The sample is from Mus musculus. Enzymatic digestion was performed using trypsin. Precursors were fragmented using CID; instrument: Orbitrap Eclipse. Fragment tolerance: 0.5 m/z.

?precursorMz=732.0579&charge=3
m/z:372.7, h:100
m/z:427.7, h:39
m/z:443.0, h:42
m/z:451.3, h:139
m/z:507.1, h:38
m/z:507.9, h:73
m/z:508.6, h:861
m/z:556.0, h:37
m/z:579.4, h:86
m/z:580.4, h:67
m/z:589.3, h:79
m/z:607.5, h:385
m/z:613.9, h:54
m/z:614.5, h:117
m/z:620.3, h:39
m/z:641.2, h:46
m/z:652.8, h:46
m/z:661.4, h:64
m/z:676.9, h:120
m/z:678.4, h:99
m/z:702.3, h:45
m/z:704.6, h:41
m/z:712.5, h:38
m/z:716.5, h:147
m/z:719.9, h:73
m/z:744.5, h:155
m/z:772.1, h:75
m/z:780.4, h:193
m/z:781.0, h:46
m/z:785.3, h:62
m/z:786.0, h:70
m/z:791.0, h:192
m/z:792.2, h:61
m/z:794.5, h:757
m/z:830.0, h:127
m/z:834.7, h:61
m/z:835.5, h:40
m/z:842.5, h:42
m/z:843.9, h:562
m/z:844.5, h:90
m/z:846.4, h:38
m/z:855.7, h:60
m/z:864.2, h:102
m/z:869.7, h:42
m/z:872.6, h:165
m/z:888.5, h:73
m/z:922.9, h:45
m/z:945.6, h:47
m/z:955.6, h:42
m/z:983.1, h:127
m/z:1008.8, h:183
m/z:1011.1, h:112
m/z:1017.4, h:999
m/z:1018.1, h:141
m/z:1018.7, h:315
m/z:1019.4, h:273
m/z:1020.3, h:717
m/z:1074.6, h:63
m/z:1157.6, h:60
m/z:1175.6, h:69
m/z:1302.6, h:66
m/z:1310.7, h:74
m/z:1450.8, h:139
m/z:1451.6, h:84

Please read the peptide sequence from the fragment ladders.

The neutral mass is 2193.152 Da for the 3+ precursor at m/z 732.0579.

We read the y series from the C-terminus, starting from water plus a proton (19.018):
y1 451.3: +432.3 = K(+304.21)
y2 508.6: +57.3 = G
y3 607.5: +98.9 = V
y4 744.5: +137.0 = H
y6 1019.4: +274.9 = a gap that may be C(+57.02) + D, or F + Q, or M(+15.99) + Q (this step gives no order)
Gap between the last y ion and the whole peptide (MH+): 1174.8 = an unassigned stretch

From a start of one proton (1.007), the b ions read from the N-terminal end:
b 702.3: +701.3 = an unassigned stretch
b 888.5: +186.2 = W
b 1017.4: +128.9 = E
b 1074.6: +57.2 = G
b 1175.6: +101.0 = T
b 1450.8: +275.2 = a gap that may be C(+57.02) + D, or F + Q, or M(+15.99) + Q (this step gives no order)

Combined: <gap 701.3>WEGT<gap 275.2>HVGK(tmtpro). These steps give only the mass of each gap.

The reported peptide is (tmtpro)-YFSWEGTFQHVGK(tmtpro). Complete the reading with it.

701.3: (tmtpro)-YFS, 701.371 by calculation
275.2: FQ, 275.127 by calculation
Whole peptide: calculated 2193.150 Da, measured 2193.152.

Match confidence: 99%
Peak assignments: 372.7 y4++, 451.3 y1, 508.6 y2, 579.4 b7-H2O++, 607.5 y3, 652.8 b8-H2O++, 702.3 b3, 744.5 y4, 794.5 b10++, 843.9 b11++, 864.2 y12++, 872.6 y5 or b12++, 888.5 b4, 1017.4 b5, 1019.4 y6, 1074.6 b6, 1157.6 b7-H2O, 1175.6 b7, 1450.8 b9, 1451.6 b9 iso1